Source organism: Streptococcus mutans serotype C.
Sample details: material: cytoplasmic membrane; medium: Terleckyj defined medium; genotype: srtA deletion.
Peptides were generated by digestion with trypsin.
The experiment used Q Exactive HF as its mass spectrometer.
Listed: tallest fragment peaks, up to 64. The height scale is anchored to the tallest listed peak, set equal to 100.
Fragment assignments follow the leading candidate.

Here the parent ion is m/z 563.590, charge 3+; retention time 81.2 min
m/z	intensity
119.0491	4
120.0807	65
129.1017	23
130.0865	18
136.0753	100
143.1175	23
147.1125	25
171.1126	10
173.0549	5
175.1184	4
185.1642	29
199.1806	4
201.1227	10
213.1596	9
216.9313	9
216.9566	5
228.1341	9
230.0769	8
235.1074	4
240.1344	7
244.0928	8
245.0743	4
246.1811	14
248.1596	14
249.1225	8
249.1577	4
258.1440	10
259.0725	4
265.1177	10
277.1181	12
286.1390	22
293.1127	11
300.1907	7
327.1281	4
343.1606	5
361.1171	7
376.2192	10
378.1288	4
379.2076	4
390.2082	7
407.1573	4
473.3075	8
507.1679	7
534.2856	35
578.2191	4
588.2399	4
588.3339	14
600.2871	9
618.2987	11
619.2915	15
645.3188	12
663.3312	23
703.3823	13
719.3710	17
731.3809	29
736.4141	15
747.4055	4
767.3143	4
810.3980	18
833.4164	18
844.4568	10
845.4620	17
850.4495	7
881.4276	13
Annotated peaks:
147.1125 y1 +K
248.1596 y2 +T
376.2192 y4 +GA
534.2856 y6 +GT
663.3312 y7 +E
810.3980 y8 +F
881.4276 y9 +A
171.1126 b2 +AV
286.1390 b3 +D
129.1017 y1-H2O
130.0865 y1-NH3
645.3188 y7-H2O
143.1175 a2
258.1440 a3
378.1288 int DDF
507.1679 int DDFE
120.0807 immonium F
Peptide call: AVDDFEMAFEGTGATK (very strong)
Modifications: none | Theoretical neutral mass: 1687.7400 Da | Share of listed intensity explained: 39% | Source protein: Flavodoxin (IGS65_001860, A0AAX1K3W4) | Location: 101-116 | Species: Streptococcus mutans | Observed mass: 1687.748 Da
Likely co-fragmented peptide: RNPYSLILLDEVEK (3+, m/z 563.65): b5 618.2987, y5 619.2915, b6 731.3809, y7 845.4620